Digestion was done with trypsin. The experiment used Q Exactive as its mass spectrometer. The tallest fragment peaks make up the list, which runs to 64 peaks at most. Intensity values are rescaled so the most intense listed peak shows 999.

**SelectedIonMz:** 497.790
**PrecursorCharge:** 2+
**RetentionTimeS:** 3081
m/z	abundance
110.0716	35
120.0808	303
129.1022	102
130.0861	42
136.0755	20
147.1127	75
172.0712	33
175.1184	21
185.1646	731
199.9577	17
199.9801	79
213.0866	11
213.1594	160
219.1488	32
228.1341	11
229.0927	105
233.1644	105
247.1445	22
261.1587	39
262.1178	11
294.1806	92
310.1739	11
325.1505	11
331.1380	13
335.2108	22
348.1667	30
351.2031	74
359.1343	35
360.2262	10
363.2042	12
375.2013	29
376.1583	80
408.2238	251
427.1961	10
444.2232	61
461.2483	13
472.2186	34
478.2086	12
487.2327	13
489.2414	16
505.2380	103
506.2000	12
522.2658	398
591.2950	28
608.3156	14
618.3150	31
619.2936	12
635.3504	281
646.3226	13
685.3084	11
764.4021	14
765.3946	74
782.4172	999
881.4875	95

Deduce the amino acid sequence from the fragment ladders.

The precursor ion at m/z 497.790 carries charge 2+, so its neutral mass is 993.565 Da.

The y-ion series, read from the C-terminus, with a start of 19.018 (water plus a proton):
y1 147.1127: +128.0949 = K
y2 294.1806: +147.0679 = F
y3 351.2031: +57.0225 = G
y4 408.2238: +57.0207 = G
y5 522.2658: +114.0420 = N
y6 635.3504: +113.0846 = L/I
y7 782.4172: +147.0668 = F
y8 881.4875: +99.0703 = V
Subtracting the last y ion from MH+: 113.09 = L/I

The b ladder begins at 1.007 (a proton) and is read from the N-terminus:
b2 213.1594: +212.1521 = a gap (could be L/I + V, in either order)
b3 360.2262: +147.0668 = F

LVFLNGGFK is the matched peptide, and its calculated mass is 993.565 Da. The steps do not tell L from I, so the letters chosen there are not shown by the ladders.

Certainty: 99%
Peaks accounted for:
- 147.1127: y1 +K
- 294.1806: y2 +F
- 351.2031: y3 +G
- 408.2238: y4 +G
- 522.2658: y5 +N
- 635.3504: y6 +L
- 782.4172: y7 +F
- 881.4875: y8 +V
- 213.1594: b2 +LV
- 360.2262: b3 +F
- 129.1022: y1-H2O
- 130.0861: y1-NH3
- 505.2380: y5-NH3
- 765.3946: y7-NH3
- 185.1646: a2
- 172.0712: int. NG
- 219.1488: int. VF-CO
- 228.1341: int. LN
- 229.0927: int. NGG
- 233.1644: int. FL-CO
- 247.1445: int. VF
- 261.1587: int. FL
- 262.1178: int. GGF
- 375.2013: int. FLN
- 376.1583: int. NGGF
- 120.0808: immonium F